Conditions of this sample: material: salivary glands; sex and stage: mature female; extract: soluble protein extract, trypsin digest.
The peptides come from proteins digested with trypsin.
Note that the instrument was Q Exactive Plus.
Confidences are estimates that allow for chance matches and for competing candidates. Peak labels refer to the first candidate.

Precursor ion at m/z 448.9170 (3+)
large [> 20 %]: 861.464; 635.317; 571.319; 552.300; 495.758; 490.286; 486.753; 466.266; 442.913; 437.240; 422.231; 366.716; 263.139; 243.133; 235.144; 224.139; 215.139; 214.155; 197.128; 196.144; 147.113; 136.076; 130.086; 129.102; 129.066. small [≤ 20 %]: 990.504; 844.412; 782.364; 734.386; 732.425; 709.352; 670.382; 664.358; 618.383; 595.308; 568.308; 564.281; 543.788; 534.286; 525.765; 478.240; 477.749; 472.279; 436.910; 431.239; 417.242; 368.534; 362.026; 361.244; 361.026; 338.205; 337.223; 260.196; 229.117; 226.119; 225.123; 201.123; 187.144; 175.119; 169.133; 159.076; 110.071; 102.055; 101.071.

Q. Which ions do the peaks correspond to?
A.
ion	m/z
a_1+	101.071
immonium E	102.055
y_1-H2O+	129.102
y_1-NH3+	130.086
y_1+	147.113
internal-TL-CO	187.144
internal-TL-H2O	197.128
a_2+	214.155
internal-TL	215.139
b_2-H2O+	224.139
b_2-NH3+	225.123
internal-LE	243.133
y_2+	260.196
b_3-H2O+	337.223
b_3-NH3+	338.205
y_3+	361.244
y_6++	366.716
y_9+++	368.534
y_7-H2O++	422.231
y_7++	431.239
prec-H2O+++	442.913
b_4-H2O+	466.266
y_4-H2O+	472.279
y_8-H2O++	486.753
y_4+	490.286
y_8++	495.758
y_9-NH3++	543.788
y_9++	552.300
b_5-H2O+	595.308
y_5+	618.383
b_6-H2O+	709.352
y_6+	732.425
y_7+	861.464
y_8+	990.504

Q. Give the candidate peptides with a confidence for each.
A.
1) QILEENKETLK (confidence 0.99)